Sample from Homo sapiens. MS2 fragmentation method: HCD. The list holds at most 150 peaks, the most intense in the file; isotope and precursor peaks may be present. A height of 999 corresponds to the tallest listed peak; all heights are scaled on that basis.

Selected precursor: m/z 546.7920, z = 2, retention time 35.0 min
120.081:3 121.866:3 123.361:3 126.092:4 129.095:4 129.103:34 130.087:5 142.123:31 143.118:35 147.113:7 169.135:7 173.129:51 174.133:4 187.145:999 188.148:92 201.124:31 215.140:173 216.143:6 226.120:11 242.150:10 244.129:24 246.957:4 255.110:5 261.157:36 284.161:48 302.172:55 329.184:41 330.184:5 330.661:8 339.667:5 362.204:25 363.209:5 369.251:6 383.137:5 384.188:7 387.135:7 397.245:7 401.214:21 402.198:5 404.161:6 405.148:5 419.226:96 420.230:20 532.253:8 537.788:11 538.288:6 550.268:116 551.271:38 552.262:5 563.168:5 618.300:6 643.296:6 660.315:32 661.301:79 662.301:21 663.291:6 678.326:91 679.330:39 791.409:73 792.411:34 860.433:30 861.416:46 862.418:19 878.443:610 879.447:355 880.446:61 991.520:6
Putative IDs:
- TISLQMGTNK (secure)
Molecular formula: C45H81N13O16S
Theoretical neutral mass: 1091.5645 Da
Intensity explained: 95%
Bond coverage: 9 of 9
Measured neutral mass: 1091.569 Da
Peak labels:
y1-H2O 129.10
y1-NH3 130.09
y1 147.11
IS-CO internal 173.13
IS-CO internal 13C 174.13
a2 187.15
a2 13C 188.15
IS internal 201.12
b2 215.14
b2 13C 216.14
LQ internal 242.15
y2-NH3 244.13
y2 261.16
b3-H2O 284.16
b3 302.17
SLQ internal 329.18
SLQ internal 13C 330.18
y6-H2O^2 330.66
y6^2 339.67
y3 362.20
y3 13C 363.21
b4-H2O 397.25
y4-H2O 401.21
y4-NH3 402.20
MGTN internal 404.16
y4 419.23
y4 13C 420.23
y5-H2O 532.25
precursor-H2O^2 537.79
precursor-H2O^2 13C 538.29
y5 550.27
y5 13C 551.27
y6-H2O 660.32
y6-NH3 661.30
y6-NH3 13C 662.30
y6 678.33
y6 13C 679.33
y7 791.41
y7 13C 792.41
y8-H2O 860.43
y8-NH3 861.42
y8-NH3 13C 862.42
y8 878.44
y8 13C 879.45
y8 13C2 880.45
y9 991.52